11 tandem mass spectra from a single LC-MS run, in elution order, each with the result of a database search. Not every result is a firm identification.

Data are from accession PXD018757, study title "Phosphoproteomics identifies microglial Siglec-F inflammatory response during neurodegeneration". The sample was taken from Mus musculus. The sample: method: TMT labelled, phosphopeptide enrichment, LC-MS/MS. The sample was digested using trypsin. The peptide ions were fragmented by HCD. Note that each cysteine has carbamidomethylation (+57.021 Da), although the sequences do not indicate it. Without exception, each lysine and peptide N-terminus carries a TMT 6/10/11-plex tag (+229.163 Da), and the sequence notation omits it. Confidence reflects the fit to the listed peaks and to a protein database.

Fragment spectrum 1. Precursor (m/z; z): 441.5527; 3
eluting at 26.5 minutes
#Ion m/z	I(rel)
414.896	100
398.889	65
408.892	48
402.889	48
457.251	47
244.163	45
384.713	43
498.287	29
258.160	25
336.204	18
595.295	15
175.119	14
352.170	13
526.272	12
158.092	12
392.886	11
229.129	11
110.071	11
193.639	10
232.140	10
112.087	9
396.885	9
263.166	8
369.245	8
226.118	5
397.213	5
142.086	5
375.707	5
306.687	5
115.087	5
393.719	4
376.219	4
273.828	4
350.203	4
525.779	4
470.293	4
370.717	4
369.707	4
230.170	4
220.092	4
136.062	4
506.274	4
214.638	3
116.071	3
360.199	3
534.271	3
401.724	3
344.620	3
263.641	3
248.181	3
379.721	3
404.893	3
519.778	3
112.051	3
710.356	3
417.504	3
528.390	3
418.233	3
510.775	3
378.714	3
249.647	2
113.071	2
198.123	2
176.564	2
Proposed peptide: REPSS[Phospho]PQGR [confident]
PTMs: phosphorylation on S5; Monoisotopic mass: 1321.6343 Da; Matched intensity: 39%; Protein: MAP kinase-activating death domain protein (Madd, Q80U28)
Peak annotations: parent-H3PO4(3+) (408.892), y4 (457.251), b5-H3PO4(2+) (384.713), b2-NH3 (498.287), b2(2+) (258.160), y1 (175.119), y5-H3PO4 (526.272), y1-NH3 (158.092), y4(2+) (229.129), b1(2+) (193.639), y2 (232.140), imm R-NH3 (112.087), b3(2+) (306.687), b4(2+) (350.203), b8-H3PO4(2+) (525.779), intact tag (230.170), y3 (360.199), y5-H3PO4(2+) (263.641), y7-H3PO4 (710.356), b2-NH3(2+) (249.647)

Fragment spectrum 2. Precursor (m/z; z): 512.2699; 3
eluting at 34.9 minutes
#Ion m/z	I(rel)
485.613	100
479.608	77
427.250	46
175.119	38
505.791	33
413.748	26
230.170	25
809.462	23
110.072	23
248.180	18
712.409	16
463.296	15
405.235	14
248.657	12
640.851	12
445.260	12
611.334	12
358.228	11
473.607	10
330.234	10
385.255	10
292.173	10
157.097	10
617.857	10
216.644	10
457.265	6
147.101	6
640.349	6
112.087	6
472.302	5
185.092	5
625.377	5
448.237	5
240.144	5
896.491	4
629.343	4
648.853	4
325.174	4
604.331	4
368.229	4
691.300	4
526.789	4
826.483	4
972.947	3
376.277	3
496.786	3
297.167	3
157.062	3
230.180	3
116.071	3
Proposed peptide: QS[Phospho]PSPSTRPIR [confident]
PTMs: phosphorylation on S2; Monoisotopic mass: 1533.7867 Da; Matched intensity: 58%; Protein: Serine/arginine repetitive matrix protein 1 (Srrm1, Q52KI8)
Peak annotations: parent-H3PO4(3+) (479.608), b2-H3PO4 (427.250), y1 (175.119), y9(2+) (505.791), y7(2+) (413.748), intact tag (230.170), y7-NH3 (809.462), y6-NH3 (712.409), y7-NH3(2+) (405.235), b4-H3PO4 (611.334), b1 (358.228), a1 (330.234), y3 (385.255), int(PS-CO) (157.097), y8(2+) (457.265), imm R-NH3 (112.087), int(PS) (185.092), y5-NH3 (625.377), y8-NH3 (896.491), y3-NH3 (368.229), b4-H2O (691.300), b8-H3PO4(2+) (526.789), y7 (826.483), y9-H2O(2+) (496.786)

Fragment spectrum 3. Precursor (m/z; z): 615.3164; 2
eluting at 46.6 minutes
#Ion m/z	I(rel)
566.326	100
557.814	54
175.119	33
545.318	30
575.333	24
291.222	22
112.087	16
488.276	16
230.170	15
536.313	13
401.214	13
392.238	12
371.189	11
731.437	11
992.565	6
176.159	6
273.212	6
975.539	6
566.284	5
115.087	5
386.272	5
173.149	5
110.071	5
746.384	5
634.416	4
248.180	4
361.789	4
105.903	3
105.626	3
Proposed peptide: RYLS[Phospho]PER [fairly confident]
PTMs: phosphorylation on S4; Monoisotopic mass: 1228.6168 Da; Matched intensity: 46%; Protein: Isoform 3 of Echinoderm microtubule-associated protein-like 2 (Eml2, Q7TNG5-3)
Peak annotations: parent-H3PO4(2+) (566.326), y1 (175.119), imm R-NH3 (112.087), intact tag (230.170), y3 (401.214), b4-H3PO4 (731.437), b1 (386.272), y6-H3PO4 (746.384), a3 (634.416)

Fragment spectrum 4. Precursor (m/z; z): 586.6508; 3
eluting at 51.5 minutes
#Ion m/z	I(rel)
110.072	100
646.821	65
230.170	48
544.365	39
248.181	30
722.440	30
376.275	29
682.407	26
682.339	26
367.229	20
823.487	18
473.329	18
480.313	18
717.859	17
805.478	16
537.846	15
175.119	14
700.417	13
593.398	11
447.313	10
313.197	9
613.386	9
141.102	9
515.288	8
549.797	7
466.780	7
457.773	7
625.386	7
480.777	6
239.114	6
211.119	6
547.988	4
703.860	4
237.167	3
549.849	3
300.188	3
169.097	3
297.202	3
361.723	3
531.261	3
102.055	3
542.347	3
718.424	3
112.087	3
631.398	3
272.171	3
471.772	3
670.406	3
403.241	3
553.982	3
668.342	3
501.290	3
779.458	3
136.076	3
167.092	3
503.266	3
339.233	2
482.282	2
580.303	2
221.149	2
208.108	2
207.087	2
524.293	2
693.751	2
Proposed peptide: HLLETHS[Phospho]SPAK [tentative] or HLLETHSS[Phospho]PAK [doubtful] or HLLET[Phospho]HSSPAK [doubtful]
Protein: Aftiphilin (Aftph, Q80WT5)
Peak annotations, assuming the first: imm H (110.072), intact tag (230.170), y3 (544.365), b4 (722.440), y1 (376.275), b1 (367.229), b5 (823.487), b2 (480.313), b5-H2O (805.478), y5-H3PO4 (700.417), b3 (593.398), y2 (447.313), y4-H2O (613.386), int(PA-CO) (141.102), b7-H3PO4(2+) (515.288), b6(2+) (480.777), int(TH) (239.114), int(TH-CO) (211.119), int(PA) (169.097), b3(2+) (297.202), b4(2+) (361.723), imm E (102.055), y4 (631.398), b6-H2O(2+) (471.772), b5-H2O(2+) (403.241), a1 (339.233)

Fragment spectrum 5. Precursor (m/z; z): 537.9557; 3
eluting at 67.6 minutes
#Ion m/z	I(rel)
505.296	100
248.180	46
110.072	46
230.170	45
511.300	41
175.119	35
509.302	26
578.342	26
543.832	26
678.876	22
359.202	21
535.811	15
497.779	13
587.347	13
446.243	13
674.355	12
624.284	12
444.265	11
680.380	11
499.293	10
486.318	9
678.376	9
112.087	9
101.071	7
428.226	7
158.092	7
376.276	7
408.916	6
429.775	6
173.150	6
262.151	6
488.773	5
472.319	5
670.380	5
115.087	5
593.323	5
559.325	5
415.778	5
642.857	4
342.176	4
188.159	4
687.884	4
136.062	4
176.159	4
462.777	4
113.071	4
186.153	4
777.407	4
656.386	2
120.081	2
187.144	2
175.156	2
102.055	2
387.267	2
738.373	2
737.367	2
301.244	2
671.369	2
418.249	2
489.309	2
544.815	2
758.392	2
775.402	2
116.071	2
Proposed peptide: VDGKLDS[Phospho]PSR [confident]
PTMs: phosphorylation on S7; Monoisotopic mass: 1610.8435 Da; Matched intensity: 46%; Protein: Phospholipid transfer protein C2CD2L (C2cd2l, Q80X80)
Peak annotations: parent-H3PO4(3+) (505.296), intact tag (230.170), y1 (175.119), b7-H3PO4(2+) (578.342), b6(2+) (543.832), y3 (359.202), y8-H3PO4(2+) (535.811), b2 (444.265), b5(2+) (486.318), imm R-NH3 (112.087), y4-H3PO4 (428.226), y1-NH3 (158.092), b4(2+) (429.775), y2 (262.151), b9-H3PO4(2+) (670.380), y9-H3PO4(2+) (593.323), y3-NH3 (342.176), a1 (301.244)

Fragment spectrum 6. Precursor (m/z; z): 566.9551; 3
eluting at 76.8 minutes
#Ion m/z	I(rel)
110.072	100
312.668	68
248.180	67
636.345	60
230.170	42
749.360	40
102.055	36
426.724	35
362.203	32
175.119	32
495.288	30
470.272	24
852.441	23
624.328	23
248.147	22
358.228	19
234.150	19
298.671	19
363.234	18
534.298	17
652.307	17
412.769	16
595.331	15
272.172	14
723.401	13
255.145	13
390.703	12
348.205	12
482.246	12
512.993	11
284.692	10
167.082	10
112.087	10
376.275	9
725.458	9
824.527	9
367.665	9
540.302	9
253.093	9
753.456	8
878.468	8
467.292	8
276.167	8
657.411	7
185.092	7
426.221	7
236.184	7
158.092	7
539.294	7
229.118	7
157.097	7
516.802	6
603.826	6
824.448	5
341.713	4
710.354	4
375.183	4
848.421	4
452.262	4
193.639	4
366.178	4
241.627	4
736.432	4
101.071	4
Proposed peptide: QHEVEIPS[Phospho]PTPR [confident]
PTMs: phosphorylation on S8; Monoisotopic mass: 1697.8341 Da; Matched intensity: 62%; Protein: 3',5'-cyclic-AMP phosphodiesterase 4A (Pde4a, O89084)
Peak annotations: imm H (110.072), b3(2+) (312.668), y6-H3PO4 (636.345), intact tag (230.170), imm E (102.055), b5(2+) (426.724), b4(2+) (362.203), y1 (175.119), b2 (495.288), y4 (470.272), b5 (852.441), b3 (624.328), b2(2+) (248.147), b1 (358.228), parent-H3PO4(3+) (534.298), y2 (272.172), b4 (723.401), y2-NH3 (255.145), imm R-NH3 (112.087), y6(2+) (367.665), y8-H3PO4 (878.468), a2 (467.292), y1-NH3 (158.092), y5-H3PO4 (539.294), int(EV) (229.118), a5 (824.448), y4-H2O (452.262), int(HEV) (366.178), imm Q (101.071)

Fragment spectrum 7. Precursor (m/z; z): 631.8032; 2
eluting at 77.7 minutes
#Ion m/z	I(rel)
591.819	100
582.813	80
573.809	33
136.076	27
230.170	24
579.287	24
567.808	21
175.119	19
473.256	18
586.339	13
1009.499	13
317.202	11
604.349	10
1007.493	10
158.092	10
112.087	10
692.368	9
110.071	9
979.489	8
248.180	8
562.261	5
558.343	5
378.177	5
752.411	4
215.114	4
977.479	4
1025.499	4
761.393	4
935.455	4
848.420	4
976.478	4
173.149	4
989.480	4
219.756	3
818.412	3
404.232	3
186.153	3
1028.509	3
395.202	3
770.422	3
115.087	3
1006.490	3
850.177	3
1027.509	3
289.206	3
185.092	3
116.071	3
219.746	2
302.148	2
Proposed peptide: SSS[Phospho]LPSYGR [confident]
PTMs: phosphorylation on S3; Monoisotopic mass: 1261.5907 Da; Matched intensity: 50%; Protein: Dematin (Dmtn, Q9WV69)
Peak annotations: parent-H3PO4(2+) (582.813), imm Y (136.076), intact tag (230.170), y5 (579.287), y1 (175.119), b3-H3PO4 (473.256), b4-H3PO4 (586.339), b1 (317.202), y1-NH3 (158.092), imm R-NH3 (112.087), y6 (692.368), y5-NH3 (562.261), y3-NH3 (378.177), y2-NH3 (215.114), y7-H3PO4 (761.393), y8-H3PO4 (848.420), b2 (404.232), y3 (395.202), b6-H3PO4 (770.422), a1 (289.206), int(PS) (185.092)

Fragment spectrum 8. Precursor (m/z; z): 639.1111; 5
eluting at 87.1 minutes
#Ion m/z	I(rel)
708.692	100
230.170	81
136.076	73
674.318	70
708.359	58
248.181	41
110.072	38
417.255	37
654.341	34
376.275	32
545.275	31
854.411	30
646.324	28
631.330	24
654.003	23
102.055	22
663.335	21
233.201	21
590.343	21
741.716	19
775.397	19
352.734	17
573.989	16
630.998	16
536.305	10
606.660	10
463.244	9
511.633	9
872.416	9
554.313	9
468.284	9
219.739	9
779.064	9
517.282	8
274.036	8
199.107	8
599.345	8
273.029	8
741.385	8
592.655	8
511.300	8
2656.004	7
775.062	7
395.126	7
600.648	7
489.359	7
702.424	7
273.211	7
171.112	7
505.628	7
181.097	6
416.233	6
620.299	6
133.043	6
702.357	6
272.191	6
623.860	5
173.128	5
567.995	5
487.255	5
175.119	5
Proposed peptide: EGEEPTVYS[Phospho]DDEEPKDETARK [tentative] or EGEEPTVY[Phospho]SDDEEPKDETARK [doubtful]
Protein: Membrane-associated progesterone receptor component 1 (Pgrmc1, O55022)
Peak annotations, assuming the first: intact tag (230.170), imm Y (136.076), b4 (674.318), y5(2+) (417.255), y1 (376.275), b3 (545.275), b6-H2O (854.411), a4 (646.324), y12(3+) isotope (631.330), imm E (102.055), y4(2+) (352.734), y12(3+) (630.998), y9(3+) isotope (511.633), b6 (872.416), y10(3+) (554.313), y8(3+) (468.284), a3 (517.282), y11(3+) (592.655), y9(3+) (511.300), b2 (416.233)

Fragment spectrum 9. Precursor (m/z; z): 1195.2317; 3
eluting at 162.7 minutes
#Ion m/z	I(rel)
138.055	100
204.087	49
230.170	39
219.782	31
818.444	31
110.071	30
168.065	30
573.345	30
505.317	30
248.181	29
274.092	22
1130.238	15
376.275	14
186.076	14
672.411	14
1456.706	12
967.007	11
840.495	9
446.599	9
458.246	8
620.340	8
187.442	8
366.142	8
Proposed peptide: TLEVVS[Phospho]PSQSVTGSAGHT[Phospho]PYYQSPTDEK [doubtful] or TLEVVS[Phospho]PS[Phospho]QSVTGSAGHTPYYQSPTDEK [doubtful] or TLEVVS[Phospho]PSQSVTGSAGHTPYYQS[Phospho]PTDEK [doubtful] or TLEVVS[Phospho]PSQSVTGS[Phospho]AGHTPYYQSPTDEK [doubtful]
Peak annotations, assuming the first: intact tag (230.170), y5 (818.444), imm H (110.071), b3 (573.345), y2 (505.317), y1 (376.275), b4 (672.411), y10 (1456.706), b6-H3PO4 (840.495), y3 (620.340), int(VVS[Phospho]) (366.142)

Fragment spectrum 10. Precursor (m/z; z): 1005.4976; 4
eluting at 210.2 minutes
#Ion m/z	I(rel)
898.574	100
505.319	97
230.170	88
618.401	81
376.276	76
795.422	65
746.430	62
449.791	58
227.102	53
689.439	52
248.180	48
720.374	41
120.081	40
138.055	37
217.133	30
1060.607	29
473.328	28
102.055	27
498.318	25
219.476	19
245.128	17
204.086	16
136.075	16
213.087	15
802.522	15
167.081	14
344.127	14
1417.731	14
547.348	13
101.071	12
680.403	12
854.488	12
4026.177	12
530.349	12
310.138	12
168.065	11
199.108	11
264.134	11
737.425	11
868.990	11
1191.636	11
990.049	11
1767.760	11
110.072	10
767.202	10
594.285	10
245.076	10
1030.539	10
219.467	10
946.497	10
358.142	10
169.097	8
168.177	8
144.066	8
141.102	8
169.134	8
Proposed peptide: KLES[Phospho]PPPSTNPFLEDETT[Phospho]PEMEELALEK [leaning] or KLES[Phospho]PPPSTNPFLEDET[Phospho]TPEMEELALEK [doubtful]
Protein: Vacuolar protein sorting-associated protein 53 homolog (Vps53, Q8CCB4)
Peak annotations, assuming the first: b4-H3PO4 (898.574), y2 (505.319), intact tag (230.170), y3 (618.401), y1 (376.276), b10(2+) (795.422), b10-H3PO4(2+) (746.430), b4-H3PO4(2+) (449.791), int(PE) (227.102), y4 (689.439), imm F (120.081), int(PF-CO) (217.133), y7 (1060.607), imm E (102.055), b5-H3PO4(2+) (498.318), int(PF) (245.128), y5 (802.522), y10 (1417.731), int(PE-CO) (199.108), y8 (1191.636), int(PPPSTN) (594.285), int(ED) (245.076), int(PEM) (358.142)

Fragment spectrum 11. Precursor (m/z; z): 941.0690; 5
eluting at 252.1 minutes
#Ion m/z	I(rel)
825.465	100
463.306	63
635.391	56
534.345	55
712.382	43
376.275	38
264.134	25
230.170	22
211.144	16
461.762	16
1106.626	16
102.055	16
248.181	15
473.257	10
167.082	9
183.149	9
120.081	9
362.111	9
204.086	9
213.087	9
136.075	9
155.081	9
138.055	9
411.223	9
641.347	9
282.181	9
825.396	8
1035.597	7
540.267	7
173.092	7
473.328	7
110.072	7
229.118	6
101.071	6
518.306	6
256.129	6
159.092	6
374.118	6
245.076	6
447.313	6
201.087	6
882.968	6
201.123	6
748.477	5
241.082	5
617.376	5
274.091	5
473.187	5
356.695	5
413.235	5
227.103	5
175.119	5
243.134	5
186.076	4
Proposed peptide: DQPAALPLAEETANLPPS[Phospho]PPPS[Phospho]PASEQTATVEEDLLTASK [doubtful] or DQPAALPLAEETANLPPS[Phospho]PPPSPAS[Phospho]EQTATVEEDLLTASK [doubtful] or DQPAALPLAEET[Phospho]ANLPPS[Phospho]PPPSPASEQTATVEEDLLTASK [doubtful] or DQPAALPLAEETANLPPSPPPS[Phospho]PAS[Phospho]EQTATVEEDLLTASK [doubtful]
Peak annotations, assuming the first: b6 (825.465), y2 (463.306), y4 (635.391), y3 (534.345), b5 (712.382), y1 (376.275), intact tag (230.170), int(LP) (211.144), b9 (1106.626), imm E (102.055), b2 (473.257), int(LP-CO) (183.149), int(PPS[Phospho]) (362.111), int(TA-H2O) (155.081), int(PLAE) (411.223), b4 (641.347), int(ALP) (282.181), b8 (1035.597), int(PLAEE) (540.267), int(TA) (173.092), int(VE) (229.118), imm Q (101.071), int(PAS) (256.129), int(EED) (374.118), int(ED) (245.076), int(AE) (201.087), int(TV) (201.123), y5 (748.477), y4-H2O (617.376), int(VEED) (473.187)